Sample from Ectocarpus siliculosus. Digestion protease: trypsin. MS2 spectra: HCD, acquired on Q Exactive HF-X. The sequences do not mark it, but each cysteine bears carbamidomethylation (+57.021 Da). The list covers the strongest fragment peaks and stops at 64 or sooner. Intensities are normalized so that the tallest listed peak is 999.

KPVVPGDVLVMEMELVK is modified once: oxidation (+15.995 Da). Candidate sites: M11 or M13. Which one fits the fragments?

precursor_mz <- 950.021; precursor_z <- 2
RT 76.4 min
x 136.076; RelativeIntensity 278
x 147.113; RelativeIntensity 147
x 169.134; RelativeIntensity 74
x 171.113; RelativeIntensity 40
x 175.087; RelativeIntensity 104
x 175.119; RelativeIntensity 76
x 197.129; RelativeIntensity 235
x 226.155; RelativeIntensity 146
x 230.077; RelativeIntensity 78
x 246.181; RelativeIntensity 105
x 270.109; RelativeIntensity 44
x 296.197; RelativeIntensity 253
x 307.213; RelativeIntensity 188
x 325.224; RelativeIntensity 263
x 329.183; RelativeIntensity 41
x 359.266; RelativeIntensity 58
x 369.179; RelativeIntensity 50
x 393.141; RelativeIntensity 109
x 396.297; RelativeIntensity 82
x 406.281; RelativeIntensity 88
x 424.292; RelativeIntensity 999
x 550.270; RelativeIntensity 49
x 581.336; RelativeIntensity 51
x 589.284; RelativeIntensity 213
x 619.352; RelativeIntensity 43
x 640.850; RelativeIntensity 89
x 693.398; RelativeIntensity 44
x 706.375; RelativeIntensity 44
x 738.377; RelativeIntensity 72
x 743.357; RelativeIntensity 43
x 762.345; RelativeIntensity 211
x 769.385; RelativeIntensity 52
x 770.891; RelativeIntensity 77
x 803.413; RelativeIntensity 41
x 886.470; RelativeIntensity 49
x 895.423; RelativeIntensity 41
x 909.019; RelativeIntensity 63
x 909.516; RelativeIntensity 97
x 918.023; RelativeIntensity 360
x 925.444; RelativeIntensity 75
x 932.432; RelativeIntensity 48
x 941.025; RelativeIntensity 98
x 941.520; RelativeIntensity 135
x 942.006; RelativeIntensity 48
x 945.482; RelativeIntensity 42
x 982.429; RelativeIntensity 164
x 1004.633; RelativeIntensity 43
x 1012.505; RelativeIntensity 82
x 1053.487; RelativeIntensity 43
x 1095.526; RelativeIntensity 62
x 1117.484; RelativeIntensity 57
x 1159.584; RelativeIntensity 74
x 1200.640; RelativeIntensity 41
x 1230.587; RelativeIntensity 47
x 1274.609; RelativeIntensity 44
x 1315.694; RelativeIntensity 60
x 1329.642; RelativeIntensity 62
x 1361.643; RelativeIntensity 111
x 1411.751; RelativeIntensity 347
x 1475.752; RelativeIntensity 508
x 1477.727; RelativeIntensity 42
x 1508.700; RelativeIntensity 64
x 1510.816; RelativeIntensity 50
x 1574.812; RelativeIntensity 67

KPVVPGDVLVM[+15.9949]EMELVK, with M11 as the site. A fit to y5 at 619.352 and b12++ at 640.850 is obtained with M11 and not with M13.

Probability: 0.95
Ions assigned: 147.113 (y1), 169.134 (PV-CO internal), 197.129 (PV internal), 226.155 (b2), 246.181 (y2), 270.109 (PGD internal), 296.197 (PVV internal), 307.213 (b3-H2O), 325.224 (b3), 359.266 (y3), 369.179 (VPGD internal), 396.297 (a4), 406.281 (b4-H2O), 424.292 (b4), 619.352 (y5), 640.850 (b12++), 693.398 (b7), 706.375 (b13++), 738.377 (y13++), 770.891 (b14++), 895.423 (y7), 918.023 (parent-CH4SO++), 941.025 (parent-H2O++), 941.520 (parent-H2O++ iso1), 1411.751 (y13-CH4SO), 1475.752 (y13), 1510.816 (y14-CH4SO), 1574.812 (y14)